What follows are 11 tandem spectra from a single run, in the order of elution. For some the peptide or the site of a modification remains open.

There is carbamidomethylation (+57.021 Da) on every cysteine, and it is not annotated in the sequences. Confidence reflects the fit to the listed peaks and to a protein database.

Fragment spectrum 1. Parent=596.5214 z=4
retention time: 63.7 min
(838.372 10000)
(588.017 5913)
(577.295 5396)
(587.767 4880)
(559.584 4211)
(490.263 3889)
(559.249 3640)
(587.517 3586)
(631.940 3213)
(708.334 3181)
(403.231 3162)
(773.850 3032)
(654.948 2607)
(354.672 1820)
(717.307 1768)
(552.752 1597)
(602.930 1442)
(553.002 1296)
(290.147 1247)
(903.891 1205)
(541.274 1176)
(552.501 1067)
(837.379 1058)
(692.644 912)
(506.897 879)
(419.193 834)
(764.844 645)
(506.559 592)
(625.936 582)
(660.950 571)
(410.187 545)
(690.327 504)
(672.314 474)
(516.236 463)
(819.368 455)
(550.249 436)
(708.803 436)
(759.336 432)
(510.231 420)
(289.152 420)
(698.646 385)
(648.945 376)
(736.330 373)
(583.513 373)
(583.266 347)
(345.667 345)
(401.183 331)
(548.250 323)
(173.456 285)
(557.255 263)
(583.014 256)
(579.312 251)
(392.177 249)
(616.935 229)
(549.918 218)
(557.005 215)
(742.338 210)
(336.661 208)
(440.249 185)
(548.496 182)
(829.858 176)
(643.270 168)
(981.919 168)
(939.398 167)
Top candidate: ASPALGSGHHDGSGDSLEMSSLDR 90%
Monoisotopic mass: 2382.0506 Da
Order not fixed by the main ion series: A1-S2, P3-L5, G6-S13, G14-S16, D23-R24
Interpreted peaks: y2 at 290.147 | y3 at 403.231 | y4 at 490.263 | y5 at 577.295 | y5^2 at 289.152 | y6 at 708.334 | y6^2 at 354.672 | y7 at 837.379 | y7^2 at 419.193 | y22^3 at 742.338 | y22^4 at 557.005 | b5 at 440.249 | b13^2 at 587.767 | b13^3 at 392.177 | b16^2 at 717.307 | b17^2 at 773.850 | b17^3 at 516.236 | b18^2 at 838.372 | b18^3 at 559.249 | b19^2 at 903.891 | b19^3 at 602.930 | b20^3 at 631.940 | b21^3 at 660.950 | b22^3 at 698.646 | y6-18 at 690.327 | y6-18^2 at 345.667 | y7-18 at 819.368 | y7-18^2 at 410.187 | b17-18^2 at 764.844 | b21-18^2 at 981.919 | y22^4 isotope at 557.255 | b18^3 isotope at 559.584

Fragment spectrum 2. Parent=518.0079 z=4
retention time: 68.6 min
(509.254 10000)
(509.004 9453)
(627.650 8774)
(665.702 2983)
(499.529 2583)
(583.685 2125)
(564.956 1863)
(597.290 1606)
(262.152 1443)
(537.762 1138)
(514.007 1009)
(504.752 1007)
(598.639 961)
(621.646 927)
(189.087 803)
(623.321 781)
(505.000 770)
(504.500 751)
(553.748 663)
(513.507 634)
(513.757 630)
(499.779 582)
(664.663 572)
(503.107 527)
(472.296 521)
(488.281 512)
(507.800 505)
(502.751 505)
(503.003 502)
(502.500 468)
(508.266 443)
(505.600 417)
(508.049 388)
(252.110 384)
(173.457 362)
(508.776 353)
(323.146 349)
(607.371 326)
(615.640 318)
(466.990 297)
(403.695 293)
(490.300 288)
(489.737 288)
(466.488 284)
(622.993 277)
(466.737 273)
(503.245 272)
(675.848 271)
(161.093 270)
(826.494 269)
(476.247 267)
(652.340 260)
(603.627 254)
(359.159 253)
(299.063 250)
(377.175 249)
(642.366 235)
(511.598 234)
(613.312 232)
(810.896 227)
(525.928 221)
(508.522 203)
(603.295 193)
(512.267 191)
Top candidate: STSTPNVHMVSTTLHVDSR 90%
Monoisotopic mass: 2068.0008 Da
Protein: RAF proto-oncogene serine/threonine-protein kinase (Raf1, Q99N57)
Residues: 257-275
Order not fixed by the main ion series: S1-T2, T4-H8, M9-V10, S11-L14, S18-R19
Interpreted peaks: y2 at 262.152 | y3 at 377.175 | y4 at 476.247 | y5 at 613.312 | y9^2 at 508.266 | y11^2 at 623.321 | y16^3 at 598.639 | y17^3 at 627.650 | b2 at 189.087 | b16^3 at 564.956 | b17^3 at 603.295 | b4-18 at 359.159 | b8-18^2 at 403.695 | a2 at 161.093 | p-18^4 at 513.507 | p-17^4 at 513.757 | p-17^4 isotope at 514.007 | b17^3 isotope at 603.627

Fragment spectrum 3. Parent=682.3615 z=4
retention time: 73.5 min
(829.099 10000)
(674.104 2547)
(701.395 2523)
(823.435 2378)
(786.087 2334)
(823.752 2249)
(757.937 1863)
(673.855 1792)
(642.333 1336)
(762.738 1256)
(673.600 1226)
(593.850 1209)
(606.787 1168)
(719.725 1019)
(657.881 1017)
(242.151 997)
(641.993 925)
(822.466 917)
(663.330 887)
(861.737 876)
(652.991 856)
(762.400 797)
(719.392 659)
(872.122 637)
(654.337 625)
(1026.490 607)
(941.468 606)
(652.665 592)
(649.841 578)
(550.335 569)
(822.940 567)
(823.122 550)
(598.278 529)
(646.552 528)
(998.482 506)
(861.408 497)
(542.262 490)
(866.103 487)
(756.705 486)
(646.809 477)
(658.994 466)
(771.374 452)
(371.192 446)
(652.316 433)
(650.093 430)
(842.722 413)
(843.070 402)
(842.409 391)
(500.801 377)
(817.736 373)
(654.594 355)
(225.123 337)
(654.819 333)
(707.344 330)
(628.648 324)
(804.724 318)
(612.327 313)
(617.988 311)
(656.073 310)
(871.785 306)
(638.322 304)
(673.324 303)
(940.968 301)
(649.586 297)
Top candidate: LQEAENRNQELSQSVSSTARPLLR 99%
Monoisotopic mass: 2725.4107 Da
Protein: TATA element modulatory factor (Tmf1, B9EKI3)
Residues: 748-771
Order not fixed by the main ion series: N6-Q9, S16-R24
Interpreted peaks: y9^2 at 500.801 | y10^2 at 550.335 | y11^2 at 593.850 | y12^2 at 657.881 | y13^2 at 701.395 | y14^2 at 757.937 | y15^2 at 822.466 | y19^3 at 719.392 | y20^3 at 762.400 | y21^3 at 786.087 | y22^3 at 829.099 | y23^3 at 871.785 | b2 at 242.151 | b3 at 371.192 | b9^2 at 542.262 | b10^2 at 606.787 | b11^2 at 663.330 | b2-17 at 225.123 | b10-17^2 at 598.278 | b11-17^2 at 654.819 | y19^3 isotope at 719.725 | y20^3 isotope at 762.738 | y23^3 isotope at 872.122

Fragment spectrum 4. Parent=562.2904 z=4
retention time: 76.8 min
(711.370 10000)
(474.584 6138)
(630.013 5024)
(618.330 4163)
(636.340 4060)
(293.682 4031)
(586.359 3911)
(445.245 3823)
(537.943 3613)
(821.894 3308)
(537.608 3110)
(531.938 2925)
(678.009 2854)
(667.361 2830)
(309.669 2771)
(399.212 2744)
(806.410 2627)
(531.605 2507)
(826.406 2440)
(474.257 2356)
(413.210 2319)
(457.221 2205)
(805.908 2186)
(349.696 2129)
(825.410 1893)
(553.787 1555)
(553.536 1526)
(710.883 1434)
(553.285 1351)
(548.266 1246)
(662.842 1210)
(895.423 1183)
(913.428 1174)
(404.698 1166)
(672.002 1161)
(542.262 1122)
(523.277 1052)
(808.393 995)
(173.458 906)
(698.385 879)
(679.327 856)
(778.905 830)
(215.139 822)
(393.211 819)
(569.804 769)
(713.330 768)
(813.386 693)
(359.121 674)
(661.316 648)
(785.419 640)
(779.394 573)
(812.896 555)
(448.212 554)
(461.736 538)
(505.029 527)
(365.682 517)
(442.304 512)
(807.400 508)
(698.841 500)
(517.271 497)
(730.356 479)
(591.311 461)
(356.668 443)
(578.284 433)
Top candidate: DDQPQKLPWIRPQPGEGER 90%
Monoisotopic mass: 2245.1240 Da
Protein: Acyl-coenzyme A thioesterase 11 (Acot11, Q8VHQ9)
Residues: 330-348
Order not fixed by the main ion series: D1-Q3, P4-K6, I10-R19
Interpreted peaks: y10^2 at 569.804 | y11^2 at 662.842 | y12^2 at 711.370 | y12^3 at 474.584 | y16^3 at 630.013 | b3 at 359.121 | b6^2 at 356.668 | b7 at 825.410 | b7^2 at 413.210 | b8^2 at 461.736 | b7-18 at 807.400 | b7-17 at 808.393 | b7-17^2 at 404.698

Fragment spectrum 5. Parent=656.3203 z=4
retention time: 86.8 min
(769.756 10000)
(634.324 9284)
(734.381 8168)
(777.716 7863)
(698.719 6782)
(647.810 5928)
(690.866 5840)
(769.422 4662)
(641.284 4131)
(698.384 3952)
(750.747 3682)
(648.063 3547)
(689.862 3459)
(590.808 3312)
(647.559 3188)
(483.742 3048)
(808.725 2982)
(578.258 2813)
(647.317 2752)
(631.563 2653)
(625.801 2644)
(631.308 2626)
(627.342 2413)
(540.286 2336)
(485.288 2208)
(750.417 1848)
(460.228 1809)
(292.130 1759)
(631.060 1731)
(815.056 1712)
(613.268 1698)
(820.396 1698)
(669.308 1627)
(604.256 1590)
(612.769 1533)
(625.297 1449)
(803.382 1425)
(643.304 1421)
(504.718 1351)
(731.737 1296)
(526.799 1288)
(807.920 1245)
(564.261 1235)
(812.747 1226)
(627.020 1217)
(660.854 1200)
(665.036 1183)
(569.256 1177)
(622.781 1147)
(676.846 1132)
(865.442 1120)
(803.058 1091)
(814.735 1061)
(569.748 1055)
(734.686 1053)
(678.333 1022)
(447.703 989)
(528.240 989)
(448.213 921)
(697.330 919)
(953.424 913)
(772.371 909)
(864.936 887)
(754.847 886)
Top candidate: TPSELHNDNFSLSTIAEGSHPNVR 90%
Monoisotopic mass: 2621.2470 Da
Protein: Chondroitin sulfate proteoglycan 5 (Cspg5, Q71M36)
Residues: 465-488
Order not fixed by the main ion series: S3-D8, A16-H20, P21-R24
Interpreted peaks: y4 at 485.288 | y9^2 at 483.742 | y10^2 at 540.286 | y11^2 at 590.808 | y12^2 at 634.324 | y13^2 at 690.866 | y14^2 at 734.381 | y15^2 at 807.920 | y16^2 at 864.936 | y22^3 at 808.725 | y23^4 at 631.060 | b8^2 at 447.703 | b9^2 at 504.718 | b10^2 at 578.258 | y12-17^2 at 625.801 | b6-18 at 647.317 | b10-18^2 at 569.256 | b10-17^2 at 569.748 | b11-18^2 at 612.769 | b11-17^2 at 613.268 | b12-18^2 at 669.308 | b15-17^2 at 820.396 | y23^4 isotope at 631.308 | y23^4 2nd isotope at 631.563 | y16^2 isotope at 865.442

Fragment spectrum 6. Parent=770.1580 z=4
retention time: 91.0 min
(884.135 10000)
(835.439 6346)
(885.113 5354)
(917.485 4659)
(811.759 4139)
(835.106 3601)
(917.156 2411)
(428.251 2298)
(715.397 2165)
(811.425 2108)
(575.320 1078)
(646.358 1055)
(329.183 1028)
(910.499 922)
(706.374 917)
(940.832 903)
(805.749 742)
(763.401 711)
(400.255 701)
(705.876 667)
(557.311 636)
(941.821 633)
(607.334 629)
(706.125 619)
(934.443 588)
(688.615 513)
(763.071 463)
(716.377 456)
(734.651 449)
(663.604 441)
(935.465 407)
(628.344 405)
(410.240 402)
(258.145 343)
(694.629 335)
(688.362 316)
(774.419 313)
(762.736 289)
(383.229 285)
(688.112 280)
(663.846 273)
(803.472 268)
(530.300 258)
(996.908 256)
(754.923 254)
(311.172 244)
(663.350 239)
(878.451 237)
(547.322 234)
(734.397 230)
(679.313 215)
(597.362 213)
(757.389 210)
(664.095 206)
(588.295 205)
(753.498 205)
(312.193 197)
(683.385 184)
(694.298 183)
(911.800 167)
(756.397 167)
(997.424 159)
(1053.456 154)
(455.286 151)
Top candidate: SGLAVFAQCPQVPASQNEQRPLLPASRR 90%
Monoisotopic mass: 3076.5989 Da
Protein: Isoform 2 of Syntaphilin (Snph, Q80U23-2)
Residues: 24-51
Order not fixed by the main ion series: S1-L3, P10-V12, P13-E18, Q19-R20, P21-R28
Interpreted peaks: y8^2 at 455.286 | y10^2 at 597.362 | y16^2 at 910.499 | y16^3 at 607.334 | y19^3 at 715.397 | y21^3 at 811.425 | y22^3 at 835.106 | y23^3 at 884.135 | y24^3 at 917.156 | y25^3 at 940.832 | y25^4 at 705.876 | b3 at 258.145 | b4 at 329.183 | b5 at 428.251 | b6 at 575.320 | b7 at 646.358 | b8 at 774.419 | b9 at 934.443 | b4-18 at 311.172 | b5-18 at 410.240 | b6-18 at 557.311 | b7-18 at 628.344 | b8-18 at 756.397 | b8-17 at 757.389 | a5 at 400.255 | a6 at 547.322 | y25^4 isotope at 706.125 | y25^4 2nd isotope at 706.374 | y21^3 isotope at 811.759 | y22^3 isotope at 835.439 | y24^3 isotope at 917.485

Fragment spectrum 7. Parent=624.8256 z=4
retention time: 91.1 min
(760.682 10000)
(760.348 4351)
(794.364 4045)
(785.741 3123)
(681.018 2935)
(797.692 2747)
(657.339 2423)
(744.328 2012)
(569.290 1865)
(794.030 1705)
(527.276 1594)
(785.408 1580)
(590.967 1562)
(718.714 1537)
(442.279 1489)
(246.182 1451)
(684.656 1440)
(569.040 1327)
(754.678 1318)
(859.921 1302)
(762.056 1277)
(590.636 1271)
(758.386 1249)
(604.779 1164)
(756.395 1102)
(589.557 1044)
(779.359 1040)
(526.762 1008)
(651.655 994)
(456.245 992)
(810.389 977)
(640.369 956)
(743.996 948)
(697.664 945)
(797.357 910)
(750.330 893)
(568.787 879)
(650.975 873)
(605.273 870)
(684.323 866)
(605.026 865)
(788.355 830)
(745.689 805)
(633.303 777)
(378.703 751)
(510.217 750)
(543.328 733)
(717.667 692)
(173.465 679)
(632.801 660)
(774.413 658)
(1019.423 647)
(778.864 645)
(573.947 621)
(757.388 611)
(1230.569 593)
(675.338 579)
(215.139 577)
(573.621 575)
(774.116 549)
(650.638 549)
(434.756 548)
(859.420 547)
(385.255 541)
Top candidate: AAAELALSCLPHAHALNPNEIQR 90%
Monoisotopic mass: 2495.2703 Da
Protein: Zinc finger SWIM domain-containing protein 8 (Zswim8, Q3UHH1)
Residues: 1360-1382
Order not fixed by the main ion series: A3-E4, C9-A15, L16-N17, P18-R23
Interpreted peaks: y6 at 756.395 | y6^2 at 378.703 | y15^3 at 590.636 | y17^3 at 657.339 | y18^3 at 681.018 | y19^3 at 718.714 | y21^3 at 785.408 | b5 at 456.245 | b6 at 527.276 | b7 at 640.369 | b15^2 at 757.388 | y15^3 isotope at 590.967 | y21^3 isotope at 785.741

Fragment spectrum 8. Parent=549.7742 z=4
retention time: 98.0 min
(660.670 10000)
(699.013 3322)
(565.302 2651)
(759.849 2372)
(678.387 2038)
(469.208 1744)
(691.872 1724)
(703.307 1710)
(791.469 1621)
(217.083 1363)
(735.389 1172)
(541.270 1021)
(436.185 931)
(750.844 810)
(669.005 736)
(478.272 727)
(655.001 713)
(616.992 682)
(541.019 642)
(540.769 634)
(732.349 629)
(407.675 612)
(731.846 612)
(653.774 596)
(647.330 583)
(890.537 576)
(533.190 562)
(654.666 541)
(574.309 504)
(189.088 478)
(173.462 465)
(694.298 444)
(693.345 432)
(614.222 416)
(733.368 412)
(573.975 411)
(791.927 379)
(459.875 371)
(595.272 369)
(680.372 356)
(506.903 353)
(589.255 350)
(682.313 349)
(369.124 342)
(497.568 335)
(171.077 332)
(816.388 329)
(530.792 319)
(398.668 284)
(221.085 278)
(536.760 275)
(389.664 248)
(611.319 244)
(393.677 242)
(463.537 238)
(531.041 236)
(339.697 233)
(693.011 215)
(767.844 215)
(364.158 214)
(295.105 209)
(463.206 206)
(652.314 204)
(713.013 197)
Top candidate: TDMEHLSPEHEVILSSMIK 99%
Monoisotopic mass: 2195.0602 Da
Protein: RAB11-binding protein RELCH (Relch, Q148V7)
Residues: 1143-1161
Order not fixed by the main ion series: P8-H10, S16-K19
Interpreted peaks: y4 at 478.272 | y5 at 565.302 | y6 at 678.387 | y6^2 at 339.697 | y7 at 791.469 | y8 at 890.537 | y12^2 at 691.872 | y13^2 at 735.389 | y14^2 at 791.927 | y15^3 at 573.975 | y16^3 at 616.992 | y17^3 at 660.670 | y18^3 at 699.013 | b2 at 217.083 | b5 at 614.222 | b6^2 at 364.158 | b7^2 at 407.675 | b10^2 at 589.255 | b11^2 at 653.774 | b11^3 at 436.185 | b12^2 at 703.307 | b12^3 at 469.208 | b13^2 at 759.849 | b13^3 at 506.903 | b14^2 at 816.388 | b7-18^2 at 398.668 | b12-18^2 at 694.298 | b13-18^2 at 750.844 | a2 at 189.088 | y15^3 isotope at 574.309

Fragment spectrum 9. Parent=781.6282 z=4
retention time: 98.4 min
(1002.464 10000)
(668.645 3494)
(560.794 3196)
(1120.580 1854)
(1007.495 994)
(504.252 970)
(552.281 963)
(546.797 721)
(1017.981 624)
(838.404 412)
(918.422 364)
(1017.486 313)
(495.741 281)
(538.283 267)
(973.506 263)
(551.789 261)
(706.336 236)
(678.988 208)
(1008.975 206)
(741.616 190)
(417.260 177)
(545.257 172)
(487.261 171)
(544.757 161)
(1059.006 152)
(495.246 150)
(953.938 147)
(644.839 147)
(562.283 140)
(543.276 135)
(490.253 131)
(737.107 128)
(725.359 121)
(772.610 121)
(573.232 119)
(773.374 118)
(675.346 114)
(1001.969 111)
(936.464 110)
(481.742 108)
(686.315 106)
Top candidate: LFREEFNALPACPIQATCEAASKEENK 90%
Monoisotopic mass: 3122.4801 Da
Protein: Receptor-type tyrosine-protein phosphatase alpha (Ptpra, P18052)
Residues: 231-257
Order not fixed by the main ion series: L1-R3, F6-N7, I14-K27
Interpreted peaks: y15^2 at 838.404 | y16^2 at 918.422 | y17^2 at 953.938 | y18^2 at 1002.464 | y18^3 at 668.645 | y19^2 at 1059.006 | y19^3 at 706.336 | b3 at 417.260 | b5 at 675.346 | b7 at 936.464 | b8 at 1007.495 | b8^2 at 504.252 | b9 at 1120.580 | b9^2 at 560.794 | b11^2 at 644.839 | b13^2 at 773.374 | b8-18^2 at 495.246 | b8-17^2 at 495.741 | b9-18^2 at 551.789 | b9-17^2 at 552.281

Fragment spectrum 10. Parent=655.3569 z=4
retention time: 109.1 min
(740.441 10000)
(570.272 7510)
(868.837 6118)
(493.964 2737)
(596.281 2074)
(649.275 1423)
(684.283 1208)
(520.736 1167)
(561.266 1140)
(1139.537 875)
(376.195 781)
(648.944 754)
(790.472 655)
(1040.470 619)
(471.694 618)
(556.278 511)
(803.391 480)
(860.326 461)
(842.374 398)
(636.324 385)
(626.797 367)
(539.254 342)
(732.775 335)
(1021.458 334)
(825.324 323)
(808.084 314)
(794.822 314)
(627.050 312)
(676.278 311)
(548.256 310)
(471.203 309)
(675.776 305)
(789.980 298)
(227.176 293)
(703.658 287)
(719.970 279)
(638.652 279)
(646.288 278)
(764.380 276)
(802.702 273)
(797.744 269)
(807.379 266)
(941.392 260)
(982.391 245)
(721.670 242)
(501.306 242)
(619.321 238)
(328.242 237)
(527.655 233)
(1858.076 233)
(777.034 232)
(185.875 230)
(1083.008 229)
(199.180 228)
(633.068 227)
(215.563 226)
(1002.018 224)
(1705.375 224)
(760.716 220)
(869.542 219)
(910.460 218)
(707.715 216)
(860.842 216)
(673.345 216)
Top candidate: TEHTPPYDVVPSMRPVVLVGPSLK 60%
Interpreted peaks: y5 at 501.306 | y14^2 at 740.441 | y14^3 at 493.964 | y15^2 at 789.980 | b8 at 941.392 | b8^2 at 471.203 | b9 at 1040.470 | b9^2 at 520.736 | b10 at 1139.537 | b10^2 at 570.272 | b5-18 at 548.256 | b10-18^2 at 561.266

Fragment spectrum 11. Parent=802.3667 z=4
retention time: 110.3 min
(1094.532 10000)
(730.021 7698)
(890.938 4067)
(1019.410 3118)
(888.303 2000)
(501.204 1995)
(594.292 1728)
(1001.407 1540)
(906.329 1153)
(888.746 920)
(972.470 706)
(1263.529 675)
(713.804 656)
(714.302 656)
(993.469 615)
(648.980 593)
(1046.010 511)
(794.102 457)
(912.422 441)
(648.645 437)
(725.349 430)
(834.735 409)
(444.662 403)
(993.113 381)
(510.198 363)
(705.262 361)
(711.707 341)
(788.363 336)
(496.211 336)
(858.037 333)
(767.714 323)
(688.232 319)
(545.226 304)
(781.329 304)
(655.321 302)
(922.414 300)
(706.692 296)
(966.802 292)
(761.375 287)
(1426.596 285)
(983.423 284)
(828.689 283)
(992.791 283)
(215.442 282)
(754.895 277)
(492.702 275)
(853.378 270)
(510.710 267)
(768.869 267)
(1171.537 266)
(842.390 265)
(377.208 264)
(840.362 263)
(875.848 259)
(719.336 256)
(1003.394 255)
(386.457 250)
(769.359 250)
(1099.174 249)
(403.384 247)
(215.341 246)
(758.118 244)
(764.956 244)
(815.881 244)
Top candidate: TEDQACGGSLPFYPFVEDEPVDQGHRQK 90%
Monoisotopic mass: 3205.4411 Da
Protein: SID1 transmembrane family member 2 (Sidt2, Q8CIF6)
Residues: 251-278
Order not fixed by the main ion series: T1-E2, D3-A5, G7-S9, P14-F15, E17-D22, Q23-K28
Interpreted peaks: y6^2 at 377.208 | y12^2 at 719.336 | y13^2 at 768.869 | y15^2 at 890.938 | y15^3 at 594.292 | y16^2 at 972.470 | y16^3 at 648.645 | y17^2 at 1046.010 | y18^2 at 1094.532 | y18^3 at 730.021 | y19^3 at 767.714 | y22^3 at 834.735 | y26^3 at 992.791 | b5 at 545.226 | b6 at 705.262 | b9 at 906.329 | b10 at 1019.410 | b12 at 1263.529 | b13 at 1426.596 | b6-17 at 688.232 | b9-18 at 888.303 | b10-18 at 1001.407 | y16^3 isotope at 648.980

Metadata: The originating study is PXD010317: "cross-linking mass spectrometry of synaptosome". The sample was taken from Mus musculus. Cross-linking mass spectrometry with the MS-cleavable cross-linker DSSO was used to map protein-protein interactions and complex architecture in synaptosome and microsome fractions from mouse hippocampus and cerebellum. Each preparation was fractionated by strong cation exchange and the later, higher-charged fractions were analysed by LC-MS. The sample: run type: fraction series; strain: C57BL/6; material: cerebellum; extract: synaptosome fraction; treatment: DSSO cross-linking; fraction: SCX fraction 17. The protease used was trypsin. MS2 spectra: CID, acquired on LTQ Orbitrap Elite.